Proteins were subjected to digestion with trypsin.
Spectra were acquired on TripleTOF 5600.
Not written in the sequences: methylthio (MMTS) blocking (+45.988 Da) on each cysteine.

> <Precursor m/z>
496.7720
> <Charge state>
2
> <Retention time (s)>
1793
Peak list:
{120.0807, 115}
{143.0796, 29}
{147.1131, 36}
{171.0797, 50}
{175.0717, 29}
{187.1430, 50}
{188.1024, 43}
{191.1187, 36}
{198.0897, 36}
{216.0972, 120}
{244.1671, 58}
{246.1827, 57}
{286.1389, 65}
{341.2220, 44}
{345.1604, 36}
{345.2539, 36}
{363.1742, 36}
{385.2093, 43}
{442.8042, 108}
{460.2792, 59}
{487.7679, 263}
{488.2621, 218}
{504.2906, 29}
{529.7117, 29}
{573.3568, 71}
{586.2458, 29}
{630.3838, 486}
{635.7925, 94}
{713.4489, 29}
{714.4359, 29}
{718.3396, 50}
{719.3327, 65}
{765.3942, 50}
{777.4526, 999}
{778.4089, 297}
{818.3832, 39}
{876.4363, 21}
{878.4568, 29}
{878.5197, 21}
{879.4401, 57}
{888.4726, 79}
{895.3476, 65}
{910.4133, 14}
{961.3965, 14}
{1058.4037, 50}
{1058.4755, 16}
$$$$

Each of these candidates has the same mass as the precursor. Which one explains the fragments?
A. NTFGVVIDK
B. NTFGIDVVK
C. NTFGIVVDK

B

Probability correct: 0.99
Peak identities:
y7 777.4526
y6 630.3838
p-H2O²⁺ 487.7679
p-NH3²⁺ 488.2621
b2 216.0972
immonium F 120.0807
y5 573.3568
GID internal 286.1389
y4 460.2792
y2 246.1827
a2 188.1024
GIDV internal 385.2093
y1 147.1131
b2-H2O 198.0897
b3-H2O 345.1604
y3 345.2539
b3 363.1742
y8 878.5197